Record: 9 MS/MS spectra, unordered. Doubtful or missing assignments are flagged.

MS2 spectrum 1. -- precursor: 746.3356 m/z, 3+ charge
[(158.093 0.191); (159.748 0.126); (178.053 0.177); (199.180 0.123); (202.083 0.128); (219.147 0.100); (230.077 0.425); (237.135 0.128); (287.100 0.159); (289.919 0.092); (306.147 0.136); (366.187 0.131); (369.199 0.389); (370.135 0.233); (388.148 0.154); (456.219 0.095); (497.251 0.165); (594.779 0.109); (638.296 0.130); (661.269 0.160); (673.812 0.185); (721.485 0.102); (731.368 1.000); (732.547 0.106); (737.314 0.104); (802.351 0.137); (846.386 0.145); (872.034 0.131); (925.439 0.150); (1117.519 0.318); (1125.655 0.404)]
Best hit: [Carbamidomethyl]-GDGTFVDAAASAGVDDPHQHGR
Confidence: 0.75
Observed mass: 2235.985 Da
Identified fragments:
[(158.093 0.191) "y_1-NH3"; (159.748 0.126) "?"; (178.053 0.177) "?"; (199.180 0.123) "?"; (202.083 0.128) "a_2"; (219.147 0.100) "?"; (230.077 0.425) "b_2"; (237.135 0.128) "?"; (287.100 0.159) "b_3"; (289.919 0.092) "?"; (306.147 0.136) "internal GTF"; (366.187 0.131) "y_6^2+"; (369.199 0.389) "y_3"; (370.135 0.233) "b_4-H2O"; (388.148 0.154) "b_4"; (456.219 0.095) "?"; (497.251 0.165) "y_4"; (594.779 0.109) "y_11^2+"; (638.296 0.130) "y_12^2+"; (661.269 0.160) "?"; (673.812 0.185) "y_13^2+"; (721.485 0.102) "?"; (731.368 1.000) "y_6"; (732.547 0.106) "?"; (737.314 0.104) "?"; (802.351 0.137) "y_16^2+"; (846.386 0.145) "y_7"; (872.034 0.131) "?"; (925.439 0.150) "y_18^2+"; (1117.519 0.318) "y_10"; (1125.655 0.404) "?"]

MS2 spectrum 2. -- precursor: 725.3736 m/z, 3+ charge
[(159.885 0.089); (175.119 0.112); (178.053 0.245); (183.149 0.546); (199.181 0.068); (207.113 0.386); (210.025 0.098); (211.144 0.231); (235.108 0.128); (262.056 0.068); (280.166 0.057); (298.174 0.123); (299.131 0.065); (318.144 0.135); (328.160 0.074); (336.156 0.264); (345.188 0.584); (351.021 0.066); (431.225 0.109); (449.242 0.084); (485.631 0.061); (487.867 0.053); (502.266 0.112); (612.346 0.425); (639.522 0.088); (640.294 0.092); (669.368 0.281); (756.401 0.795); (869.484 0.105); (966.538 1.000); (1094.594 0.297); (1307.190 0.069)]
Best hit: SFTLASSETGVGAPISGPGIP[Oxidation]GR
Confidence: 0.75
Observed mass: 2173.099 Da
Identified fragments:
[(159.885 0.089) "?"; (175.119 0.112) "y_1"; (178.053 0.245) "?"; (183.149 0.546) "internal PI-CO"; (199.181 0.068) "?"; (207.113 0.386) "a_2"; (210.025 0.098) "?"; (211.144 0.231) "internal PI"; (235.108 0.128) "b_2"; (262.056 0.068) "?"; (280.166 0.057) "internal PIS-H2O"; (298.174 0.123) "internal PIS"; (299.131 0.065) "?"; (318.144 0.135) "b_3-H2O"; (328.160 0.074) "y_3-NH3"; (336.156 0.264) "b_3"; (345.188 0.584) "y_3"; (351.021 0.066) "?"; (431.225 0.109) "b_4-H2O"; (449.242 0.084) "b_4"; (485.631 0.061) "?"; (487.867 0.053) "?"; (502.266 0.112) "b_5-H2O"; (612.346 0.425) "y_6"; (639.522 0.088) "?"; (640.294 0.092) "?"; (669.368 0.281) "y_7"; (756.401 0.795) "y_8"; (869.484 0.105) "y_9"; (966.538 1.000) "y_10"; (1094.594 0.297) "y_12"; (1307.190 0.069) "?"]

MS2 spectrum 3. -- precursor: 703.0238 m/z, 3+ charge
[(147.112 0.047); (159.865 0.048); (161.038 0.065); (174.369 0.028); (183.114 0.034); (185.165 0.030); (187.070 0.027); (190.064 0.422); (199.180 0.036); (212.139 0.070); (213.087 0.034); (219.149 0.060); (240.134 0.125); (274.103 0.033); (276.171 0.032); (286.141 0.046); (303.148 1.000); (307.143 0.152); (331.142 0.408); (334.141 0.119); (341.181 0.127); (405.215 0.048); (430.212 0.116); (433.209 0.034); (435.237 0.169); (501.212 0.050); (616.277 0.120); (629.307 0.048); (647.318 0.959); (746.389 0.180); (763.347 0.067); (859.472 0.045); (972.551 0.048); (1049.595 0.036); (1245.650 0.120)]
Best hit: [Carbamidomethyl]-C[Carbamidomethyl]LVGEFVSDALLVPDKC[Carbamidomethyl]K
Confidence: 0.75
Observed mass: 2106.050 Da
Identified fragments:
[(147.112 0.047) "y_1"; (159.865 0.048) "?"; (161.038 0.065) "?"; (174.369 0.028) "?"; (183.114 0.034) "?"; (185.165 0.030) "?"; (187.070 0.027) "internal GE"; (190.064 0.422) "a_1"; (199.180 0.036) "?"; (212.139 0.070) "?"; (213.087 0.034) "internal PD"; (219.149 0.060) "?"; (240.134 0.125) "?"; (274.103 0.033) "internal SDA"; (276.171 0.032) "?"; (286.141 0.046) "internal VGE"; (303.148 1.000) "a_2"; (307.143 0.152) "y_2"; (331.142 0.408) "b_2"; (334.141 0.119) "internal GEF"; (341.181 0.127) "internal PDK"; (405.215 0.048) "?"; (430.212 0.116) "b_3"; (433.209 0.034) "internal VGEF"; (435.237 0.169) "y_3"; (501.212 0.050) "internal PDKC[Carbamidomethyl]"; (616.277 0.120) "b_5"; (629.307 0.048) "y_5-H2O"; (647.318 0.959) "y_5"; (746.389 0.180) "y_6"; (763.347 0.067) "b_6"; (859.472 0.045) "y_7"; (972.551 0.048) "y_8"; (1049.595 0.036) "?"; (1245.650 0.120) "y_11"]

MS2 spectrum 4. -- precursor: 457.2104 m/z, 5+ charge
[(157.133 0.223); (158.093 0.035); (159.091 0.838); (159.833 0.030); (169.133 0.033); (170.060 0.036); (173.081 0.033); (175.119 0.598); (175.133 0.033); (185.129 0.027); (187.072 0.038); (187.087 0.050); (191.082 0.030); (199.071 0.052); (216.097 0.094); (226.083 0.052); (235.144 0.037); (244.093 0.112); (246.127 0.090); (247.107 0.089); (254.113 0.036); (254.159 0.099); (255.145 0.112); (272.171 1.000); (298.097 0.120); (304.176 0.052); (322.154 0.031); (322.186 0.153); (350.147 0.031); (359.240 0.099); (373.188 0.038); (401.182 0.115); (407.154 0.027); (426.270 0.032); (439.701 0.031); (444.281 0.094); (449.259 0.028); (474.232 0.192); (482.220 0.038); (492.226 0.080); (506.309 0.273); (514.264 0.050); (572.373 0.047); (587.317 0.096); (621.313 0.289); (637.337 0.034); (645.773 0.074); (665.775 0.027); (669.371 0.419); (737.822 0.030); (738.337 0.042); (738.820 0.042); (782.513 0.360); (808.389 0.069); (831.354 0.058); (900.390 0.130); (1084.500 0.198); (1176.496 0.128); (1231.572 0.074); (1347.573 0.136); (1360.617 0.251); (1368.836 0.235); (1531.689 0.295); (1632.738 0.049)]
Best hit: AIHC[Carbamidomethyl]PRPHDFEN[Deamidated]GEYWPR
Confidence: 0.40
Observed mass: 2281.016 Da
Identified fragments:
[(157.133 0.223) "a_2"; (158.093 0.035) "y_1-NH3"; (159.091 0.838) "W immonium"; (159.833 0.030) "?"; (169.133 0.033) "?"; (170.060 0.036) "?"; (173.081 0.033) "?"; (175.119 0.598) "y_1"; (175.133 0.033) "?"; (185.129 0.027) "b_2"; (187.072 0.038) "internal GE"; (187.087 0.050) "?"; (191.082 0.030) "?"; (199.071 0.052) "?"; (216.097 0.094) "?"; (226.083 0.052) "?"; (235.144 0.037) "?"; (244.093 0.112) "?"; (246.127 0.090) "?"; (247.107 0.089) "?"; (254.113 0.036) "?"; (254.159 0.099) "y_2-H2O"; (255.145 0.112) "y_2-NH3"; (272.171 1.000) "y_2"; (298.097 0.120) "internal HC[Carbamidomethyl]"; (304.176 0.052) "b_3-H2O"; (322.154 0.031) "internal YW-CO"; (322.186 0.153) "b_3"; (350.147 0.031) "internal YW"; (359.240 0.099) "?"; (373.188 0.038) "?"; (401.182 0.115) "?"; (407.154 0.027) "?"; (426.270 0.032) "?"; (439.701 0.031) "?"; (444.281 0.094) "?"; (449.259 0.028) "?"; (474.232 0.192) "?"; (482.220 0.038) "b_4"; (492.226 0.080) "?"; (506.309 0.273) "?"; (514.264 0.050) "?"; (572.373 0.047) "?"; (587.317 0.096) "?"; (621.313 0.289) "y_4"; (637.337 0.034) "?"; (645.773 0.074) "?"; (665.775 0.027) "?"; (669.371 0.419) "?"; (737.822 0.030) "?"; (738.337 0.042) "b_12^2+"; (738.820 0.042) "?"; (782.513 0.360) "?"; (808.389 0.069) "?"; (831.354 0.058) "b_14^2+"; (900.390 0.130) "?"; (1084.500 0.198) "b_9"; (1176.496 0.128) "?"; (1231.572 0.074) "b_10"; (1347.573 0.136) "?"; (1360.617 0.251) "b_11"; (1368.836 0.235) "?"; (1531.689 0.295) "?"; (1632.738 0.049) "?"]

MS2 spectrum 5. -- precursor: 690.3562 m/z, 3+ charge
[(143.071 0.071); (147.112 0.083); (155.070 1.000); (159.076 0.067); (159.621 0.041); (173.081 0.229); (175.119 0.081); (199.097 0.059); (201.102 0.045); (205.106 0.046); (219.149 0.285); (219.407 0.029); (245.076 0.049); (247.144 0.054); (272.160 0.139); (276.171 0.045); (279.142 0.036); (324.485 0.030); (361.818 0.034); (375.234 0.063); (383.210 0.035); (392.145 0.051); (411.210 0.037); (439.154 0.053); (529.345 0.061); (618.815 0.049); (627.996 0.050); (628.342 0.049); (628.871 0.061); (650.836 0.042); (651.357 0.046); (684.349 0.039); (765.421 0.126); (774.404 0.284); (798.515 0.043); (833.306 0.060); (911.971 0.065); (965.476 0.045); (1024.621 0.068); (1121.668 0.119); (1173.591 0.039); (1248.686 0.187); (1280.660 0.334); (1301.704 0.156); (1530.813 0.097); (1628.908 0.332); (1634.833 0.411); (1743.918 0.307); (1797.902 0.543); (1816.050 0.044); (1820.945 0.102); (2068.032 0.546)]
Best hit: SALYSPSDPLTLLQADTVR, carrying a sodium ion in place of a proton (+21.982 Da) at an undetermined site
Confidence: 0.40
Observed mass: 2068.047 Da
Identified fragments:
[(143.071 0.071) "?"; (147.112 0.083) "?"; (155.070 1.000) "?"; (159.076 0.067) "b_2"; (159.621 0.041) "?"; (173.081 0.229) "?"; (175.119 0.081) "y_1"; (199.097 0.059) "?"; (201.102 0.045) "?"; (205.106 0.046) "?"; (219.149 0.285) "?"; (219.407 0.029) "?"; (245.076 0.049) "?"; (247.144 0.054) "?"; (272.160 0.139) "b_3"; (276.171 0.045) "?"; (279.142 0.036) "?"; (324.485 0.030) "?"; (361.818 0.034) "?"; (375.234 0.063) "y_3"; (383.210 0.035) "?"; (392.145 0.051) "?"; (411.210 0.037) "?"; (439.154 0.053) "?"; (529.345 0.061) "?"; (618.815 0.049) "?"; (627.996 0.050) "?"; (628.342 0.049) "?"; (628.871 0.061) "?"; (650.836 0.042) "?"; (651.357 0.046) "?"; (684.349 0.039) "precursor-H2O^3+"; (765.421 0.126) "?"; (774.404 0.284) "y_14^2+"; (798.515 0.043) "?"; (833.306 0.060) "?"; (911.971 0.065) "?"; (965.476 0.045) "?"; (1024.621 0.068) "?"; (1121.668 0.119) "?"; (1173.591 0.039) "?"; (1248.686 0.187) "y_11"; (1280.660 0.334) "?"; (1301.704 0.156) "?"; (1530.813 0.097) "?"; (1628.908 0.332) "?"; (1634.833 0.411) "y_15"; (1743.918 0.307) "?"; (1797.902 0.543) "y_16"; (1816.050 0.044) "?"; (1820.945 0.102) "?"; (2068.032 0.546) "?"]

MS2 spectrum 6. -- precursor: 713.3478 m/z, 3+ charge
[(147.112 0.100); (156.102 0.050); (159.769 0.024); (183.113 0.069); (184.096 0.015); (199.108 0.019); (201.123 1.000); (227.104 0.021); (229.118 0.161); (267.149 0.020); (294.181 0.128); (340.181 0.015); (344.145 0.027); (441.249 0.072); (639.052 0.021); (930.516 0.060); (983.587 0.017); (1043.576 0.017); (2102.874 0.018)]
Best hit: VTEALRP[Oxidation]FHERMEAC[Carbamidomethyl]FK picked at isotope +1
Confidence: 0.25
Competing matches: VTEALRPFHERM[Oxidation]EAC[Carbamidomethyl]FK picked at isotope +1 - 0.25
Too few site-determining ions to place the modification firmly.
Observed mass: 2137.022 Da (M+1 peak)
Identified fragments under the best match:
[(147.112 0.100) "y_1"; (156.102 0.050) "?"; (159.769 0.024) "?"; (183.113 0.069) "b_2-H2O"; (184.096 0.015) "?"; (199.108 0.019) "?"; (201.123 1.000) "b_2"; (227.104 0.021) "?"; (229.118 0.161) "?"; (267.149 0.020) "?"; (294.181 0.128) "y_2"; (340.181 0.015) "?"; (344.145 0.027) "?"; (441.249 0.072) "?"; (639.052 0.021) "?"; (930.516 0.060) "b_8"; (983.587 0.017) "?"; (1043.576 0.017) "?"; (2102.874 0.018) "?"]

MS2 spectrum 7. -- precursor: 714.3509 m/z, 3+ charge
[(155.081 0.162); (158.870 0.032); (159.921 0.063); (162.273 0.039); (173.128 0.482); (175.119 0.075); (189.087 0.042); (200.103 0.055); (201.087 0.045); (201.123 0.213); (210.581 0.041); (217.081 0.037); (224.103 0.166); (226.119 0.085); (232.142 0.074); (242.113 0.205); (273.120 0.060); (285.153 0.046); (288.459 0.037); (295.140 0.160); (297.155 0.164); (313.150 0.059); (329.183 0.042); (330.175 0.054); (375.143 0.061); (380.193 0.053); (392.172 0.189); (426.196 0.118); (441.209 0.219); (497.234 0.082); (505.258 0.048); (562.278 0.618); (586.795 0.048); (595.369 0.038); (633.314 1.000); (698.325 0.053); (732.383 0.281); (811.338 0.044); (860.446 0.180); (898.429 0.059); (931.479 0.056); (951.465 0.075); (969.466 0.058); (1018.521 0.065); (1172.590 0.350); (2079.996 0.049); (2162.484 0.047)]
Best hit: SLAGGSPGAAEAPGSAQVAGLC[Carbamidomethyl]GR
Confidence: 0.99
PTMs: carbamidomethylation on C22; Formula: C87H145N29O32S; Share of listed intensity explained: 87%; Bonds covered: 14 of 23; Observed mass: 2140.031 Da
Identified fragments:
[(155.081 0.162) "internal PG"; (158.870 0.032) "?"; (159.921 0.063) "?"; (162.273 0.039) "?"; (173.128 0.482) "a_2"; (175.119 0.075) "y_1"; (189.087 0.042) "?"; (200.103 0.055) "internal AQ"; (201.087 0.045) "internal AE"; (201.123 0.213) "b_2"; (210.581 0.041) "?"; (217.081 0.037) "?"; (224.103 0.166) "internal GSP-H2O"; (226.119 0.085) "internal PGA"; (232.142 0.074) "y_2"; (242.113 0.205) "internal GSP"; (273.120 0.060) "internal AGGS"; (285.153 0.046) "?"; (288.459 0.037) "?"; (295.140 0.160) "?"; (297.155 0.164) "internal PGAA"; (313.150 0.059) "internal SPGA"; (329.183 0.042) "b_4"; (330.175 0.054) "?"; (375.143 0.061) "y_3-NH3"; (380.193 0.053) "?"; (392.172 0.189) "y_3"; (426.196 0.118) "internal PGAAE"; (441.209 0.219) "internal PGSAQ"; (497.234 0.082) "internal PGAAEA"; (505.258 0.048) "y_4"; (562.278 0.618) "y_5"; (586.795 0.048) "y_12^2+"; (595.369 0.038) "?"; (633.314 1.000) "y_6"; (698.325 0.053) "?"; (732.383 0.281) "y_7"; (811.338 0.044) "?"; (860.446 0.180) "y_8"; (898.429 0.059) "b_11"; (931.479 0.056) "y_9"; (951.465 0.075) "b_12-H2O"; (969.466 0.058) "b_12"; (1018.521 0.065) "y_10"; (1172.590 0.350) "y_12"; (2079.996 0.049) "?"; (2162.484 0.047) "?"]

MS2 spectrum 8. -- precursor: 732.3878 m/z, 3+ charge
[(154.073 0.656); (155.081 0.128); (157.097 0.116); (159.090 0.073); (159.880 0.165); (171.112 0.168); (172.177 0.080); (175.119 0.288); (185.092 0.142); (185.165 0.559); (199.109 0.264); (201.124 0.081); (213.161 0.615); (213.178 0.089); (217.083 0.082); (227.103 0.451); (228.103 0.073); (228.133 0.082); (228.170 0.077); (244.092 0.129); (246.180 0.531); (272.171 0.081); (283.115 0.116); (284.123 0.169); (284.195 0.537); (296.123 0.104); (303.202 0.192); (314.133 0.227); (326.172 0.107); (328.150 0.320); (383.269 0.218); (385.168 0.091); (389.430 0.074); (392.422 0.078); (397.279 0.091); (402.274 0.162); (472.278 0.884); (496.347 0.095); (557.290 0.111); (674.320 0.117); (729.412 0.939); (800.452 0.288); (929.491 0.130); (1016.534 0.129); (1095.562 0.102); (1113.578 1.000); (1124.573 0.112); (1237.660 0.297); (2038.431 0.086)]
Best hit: LVAVINSAQDAPSEAPTEVGVK
Confidence: 0.99
PTMs: none; Formula: C95H159N25O34; Share of listed intensity explained: 65%; Bonds covered: 12 of 21; Observed mass: 2194.142 Da
Identified fragments:
[(154.073 0.656) "?"; (155.081 0.128) "?"; (157.097 0.116) "internal VG"; (159.090 0.073) "?"; (159.880 0.165) "?"; (171.112 0.168) "internal VA"; (172.177 0.080) "?"; (175.119 0.288) "?"; (185.092 0.142) "internal PS"; (185.165 0.559) "a_2"; (199.109 0.264) "internal PT"; (201.124 0.081) "?"; (213.161 0.615) "b_2"; (213.178 0.089) "?"; (217.083 0.082) "internal SE"; (227.103 0.451) "?"; (228.103 0.073) "?"; (228.133 0.082) "internal IN"; (228.170 0.077) "y_2-H2O"; (244.092 0.129) "internal QD"; (246.180 0.531) "y_2"; (272.171 0.081) "?"; (283.115 0.116) "?"; (284.123 0.169) "internal DAP"; (284.195 0.537) "b_3"; (296.123 0.104) "internal PSE-H2O"; (303.202 0.192) "y_3"; (314.133 0.227) "internal PSE"; (326.172 0.107) "?"; (328.150 0.320) "internal PTE"; (383.269 0.218) "b_4"; (385.168 0.091) "internal APSE"; (389.430 0.074) "?"; (392.422 0.078) "?"; (397.279 0.091) "?"; (402.274 0.162) "y_4"; (472.278 0.884) "?"; (496.347 0.095) "b_5"; (557.290 0.111) "y_11^2+"; (674.320 0.117) "?"; (729.412 0.939) "y_7"; (800.452 0.288) "y_8"; (929.491 0.130) "y_9"; (1016.534 0.129) "y_10"; (1095.562 0.102) "y_11-H2O"; (1113.578 1.000) "y_11"; (1124.573 0.112) "?"; (1237.660 0.297) "?"; (2038.431 0.086) "?"]

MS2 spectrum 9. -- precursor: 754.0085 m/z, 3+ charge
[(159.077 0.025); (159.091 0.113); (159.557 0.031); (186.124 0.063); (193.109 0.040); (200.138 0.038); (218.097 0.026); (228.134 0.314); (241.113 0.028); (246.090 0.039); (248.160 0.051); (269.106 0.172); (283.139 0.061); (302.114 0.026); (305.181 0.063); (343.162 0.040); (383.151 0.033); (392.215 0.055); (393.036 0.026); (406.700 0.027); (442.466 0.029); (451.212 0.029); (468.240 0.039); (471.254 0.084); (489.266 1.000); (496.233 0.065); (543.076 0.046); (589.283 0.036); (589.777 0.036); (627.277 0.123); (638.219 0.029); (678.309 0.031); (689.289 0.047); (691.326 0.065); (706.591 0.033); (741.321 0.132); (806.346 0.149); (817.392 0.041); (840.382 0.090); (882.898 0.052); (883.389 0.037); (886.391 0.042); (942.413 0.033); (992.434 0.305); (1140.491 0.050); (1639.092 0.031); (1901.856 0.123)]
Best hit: LNMHMNVQN[Deamidated]GKWDSDPSGTK
Confidence: 0.95
Competing matches: LNMHMNVQ[Deamidated]NGKWDSDPSGTK - 0.05
Too few site-determining ions to place the modification firmly.
PTMs: deamidation on N9; Formula: C94H146N28O33S2; Share of listed intensity explained: 87%; Bonds covered: 15 of 19; Observed mass: 2259.004 Da
Identified fragments under the best match:
[(159.077 0.025) "internal GT"; (159.091 0.113) "W immonium"; (159.557 0.031) "?"; (186.124 0.063) "internal GK"; (193.109 0.040) "?"; (200.138 0.038) "a_2"; (218.097 0.026) "internal NM-CO"; (228.134 0.314) "b_2"; (241.113 0.028) "internal MH-CO"; (246.090 0.039) "internal NM"; (248.160 0.051) "y_2"; (269.106 0.172) "internal MH"; (283.139 0.061) "?"; (302.114 0.026) "internal WD"; (305.181 0.063) "y_3"; (343.162 0.040) "internal VQN[Deamidated]"; (383.151 0.033) "internal NMH"; (392.215 0.055) "y_4"; (393.036 0.026) "?"; (406.700 0.027) "?"; (442.466 0.029) "?"; (451.212 0.029) "?"; (468.240 0.039) "a_4"; (471.254 0.084) "y_5-H2O"; (489.266 1.000) "y_5"; (496.233 0.065) "b_4"; (543.076 0.046) "?"; (589.283 0.036) "y_11^2+"; (589.777 0.036) "?"; (627.277 0.123) "b_5"; (638.219 0.029) "?"; (678.309 0.031) "?"; (689.289 0.047) "?"; (691.326 0.065) "y_7"; (706.591 0.033) "?"; (741.321 0.132) "b_6"; (806.346 0.149) "y_8"; (817.392 0.041) "y_15^2+"; (840.382 0.090) "b_7"; (882.898 0.052) "y_16^2+"; (883.389 0.037) "?"; (886.391 0.042) "b_15^2+"; (942.413 0.033) "y_17-H2O^2+"; (992.434 0.305) "y_9"; (1140.491 0.050) "b_10"; (1639.092 0.031) "?"; (1901.856 0.123) "y_17"]

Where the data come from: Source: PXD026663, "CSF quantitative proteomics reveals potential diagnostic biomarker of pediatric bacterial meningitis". The sample under study is from Homo sapiens. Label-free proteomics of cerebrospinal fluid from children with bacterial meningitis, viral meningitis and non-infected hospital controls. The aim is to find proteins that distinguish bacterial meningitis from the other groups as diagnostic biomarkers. The enzyme used for digestion was trypsin. MS used: Q Exactive. Charge deconvolution was applied to those fragments whose charge was readable.